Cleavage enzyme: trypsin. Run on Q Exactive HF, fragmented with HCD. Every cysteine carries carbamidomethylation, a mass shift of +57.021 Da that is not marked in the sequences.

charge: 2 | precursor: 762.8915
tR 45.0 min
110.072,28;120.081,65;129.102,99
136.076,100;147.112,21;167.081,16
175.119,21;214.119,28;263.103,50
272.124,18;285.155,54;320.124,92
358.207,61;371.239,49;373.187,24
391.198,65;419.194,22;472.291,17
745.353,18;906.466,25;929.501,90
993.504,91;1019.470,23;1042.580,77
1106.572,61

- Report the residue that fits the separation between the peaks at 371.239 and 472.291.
  Observed 101.052, residue mass 101.048, matched to threonine (T).

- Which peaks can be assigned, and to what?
  175.12 -> y1, 371.24 -> y3, 472.29 -> y4, 906.47 -> y8, 993.50 -> y9, 1106.57 -> y10, 263.10 -> b2, 320.12 -> b3, 419.19 -> b4, 929.50 -> y9-CH4SO, 391.20 -> a4, 272.12 -> int DGV, 120.08 -> Imm-F

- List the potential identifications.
  FDGVISSM[Oxidation]TVTPVR [very high, 99%]

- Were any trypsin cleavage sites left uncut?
  No, none.